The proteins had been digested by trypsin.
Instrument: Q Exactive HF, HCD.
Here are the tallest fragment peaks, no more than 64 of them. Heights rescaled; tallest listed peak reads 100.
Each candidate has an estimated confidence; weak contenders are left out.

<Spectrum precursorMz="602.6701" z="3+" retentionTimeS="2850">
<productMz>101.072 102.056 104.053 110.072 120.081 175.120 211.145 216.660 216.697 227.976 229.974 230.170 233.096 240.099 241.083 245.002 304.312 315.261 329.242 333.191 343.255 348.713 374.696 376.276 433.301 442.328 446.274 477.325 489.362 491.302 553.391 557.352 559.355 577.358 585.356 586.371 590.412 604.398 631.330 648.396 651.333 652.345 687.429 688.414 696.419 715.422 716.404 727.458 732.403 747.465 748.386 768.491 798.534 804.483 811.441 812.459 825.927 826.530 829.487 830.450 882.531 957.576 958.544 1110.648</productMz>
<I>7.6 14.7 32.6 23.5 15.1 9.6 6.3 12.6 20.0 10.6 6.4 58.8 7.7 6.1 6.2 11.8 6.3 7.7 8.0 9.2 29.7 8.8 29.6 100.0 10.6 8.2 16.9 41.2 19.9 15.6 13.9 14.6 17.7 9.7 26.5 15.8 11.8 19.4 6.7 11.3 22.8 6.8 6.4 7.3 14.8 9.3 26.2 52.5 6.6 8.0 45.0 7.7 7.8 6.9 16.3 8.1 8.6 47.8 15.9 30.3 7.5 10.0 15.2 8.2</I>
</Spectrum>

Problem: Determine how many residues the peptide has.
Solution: It contains 12 residues.

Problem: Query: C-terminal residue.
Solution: Lysine, symbol K.

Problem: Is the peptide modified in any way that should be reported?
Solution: Yes. On the peptide: a TMT 6/10/11-plex tag on the N-terminus, carbamidomethylation on C10 and a TMT 6/10/11-plex tag on K12.

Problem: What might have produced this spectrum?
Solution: [TMT6plex]-VIDLGVMTPC[Carbamidomethyl]DK[TMT6plex]
ID confidence: 99%
Other contenders: none in contention

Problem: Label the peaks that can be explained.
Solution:
376.276 → y1
230.170 → intact tag
727.458 → b5
826.530 → b6
748.386 → y4
104.053 → immonium M
374.696 → y4^2
651.333 → y3
491.302 → y2
557.352 → b3
957.576 → b7
442.328 → b2
329.242 → b1
798.534 → a6